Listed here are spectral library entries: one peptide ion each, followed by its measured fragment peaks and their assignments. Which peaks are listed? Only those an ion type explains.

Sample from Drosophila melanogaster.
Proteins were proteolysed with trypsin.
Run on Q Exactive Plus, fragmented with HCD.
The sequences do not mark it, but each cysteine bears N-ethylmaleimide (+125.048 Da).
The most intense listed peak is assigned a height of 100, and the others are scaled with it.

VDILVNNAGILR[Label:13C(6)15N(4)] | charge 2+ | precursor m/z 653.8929
185.127   12 "y1", 185.165   8 "internal-LV-CO", 187.108   7 "a2", 199.181   13 "internal-IL-CO", 201.123   5 "internal-DI-CO"
213.160   7 "internal-LV", 215.103   27 "b2", 227.176   16 "internal-IL", 229.119   8 "internal-DI", 298.211   11 "y2"
300.192   10 "a3", 328.187   74 "b3", 342.203   12 "internal-DIL", 413.276   10 "a4", 441.271   30 "b4"
468.317   15 "y4", 539.354   12 "y5", 540.337   5 "b5", 750.415   4 "b7-H2O", 767.440   95 "y7"
849.486   6 "y8-NH3", 866.508   100 "y8", 979.593   51 "y9", 1092.677   8 "y10", 1207.703   4 "y11"
How sure: 0.99

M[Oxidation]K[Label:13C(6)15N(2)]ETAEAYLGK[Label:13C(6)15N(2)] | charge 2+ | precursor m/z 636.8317
104.053   15 "imm. M", 136.076   16 "imm. Y", 137.117   100 "y1-H2O", 155.127   14 "y1", 212.149   47 "y2"
220.154   22 "b2-CH4SO", 284.152   20 "b2", 325.233   24 "y3", 413.195   14 "b3", 559.334   9 "y5"
604.830   29 "prec-CH4SO^2+", 627.821   21 "prec-H2O^2+", 688.377   8 "y6", 759.413   12 "y7", 860.461   31 "y8"
948.422   11 "b8", 989.504   38 "y9", 1061.506   9 "b9"
How sure: 0.99